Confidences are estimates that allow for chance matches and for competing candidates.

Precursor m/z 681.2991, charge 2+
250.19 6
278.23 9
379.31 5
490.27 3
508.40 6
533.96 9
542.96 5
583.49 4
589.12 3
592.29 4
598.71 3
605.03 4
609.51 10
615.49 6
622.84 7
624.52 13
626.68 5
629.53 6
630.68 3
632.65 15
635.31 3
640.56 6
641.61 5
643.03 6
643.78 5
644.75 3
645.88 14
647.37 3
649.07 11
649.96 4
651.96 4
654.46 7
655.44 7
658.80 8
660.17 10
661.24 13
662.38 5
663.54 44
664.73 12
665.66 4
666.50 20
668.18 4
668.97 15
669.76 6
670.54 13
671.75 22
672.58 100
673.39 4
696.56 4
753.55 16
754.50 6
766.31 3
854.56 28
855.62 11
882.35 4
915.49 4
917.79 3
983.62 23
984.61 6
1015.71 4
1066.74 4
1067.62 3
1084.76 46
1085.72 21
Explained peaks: 666.50 y6, 753.55 y7 +S, 854.56 y8 +T, 983.62 y9 +E, 1084.76 y10 +T, 542.96 y10^2, 624.52 y11^2 +Y, 278.23 b2 +NY, 379.31 b3 +T, 508.40 b4 +E, 696.56 b6 +TS, 1066.74 y10-18, 533.96 y10-18^2, 609.51 y5 or b5, 672.58 precursor-18^2, 754.50 y7+i, 855.62 y8+i, 984.61 y9+i, 1085.72 y10+i
Ranked matches:
* NYTETSGM[Oxidation]DTVK (0.99)
Modified residues: oxidation on M8 | Theoretical neutral mass: 1360.5817 Da | Share of listed intensity explained: 51% | Observed mass: 1360.584 Da

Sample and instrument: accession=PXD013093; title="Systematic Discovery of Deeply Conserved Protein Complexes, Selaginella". Sample origin: Selaginella moellendorffii. Protease used: trypsin. These spectra were measured on Orbitrap Fusion Lumos. Fragment tolerance: 0.5 m/z.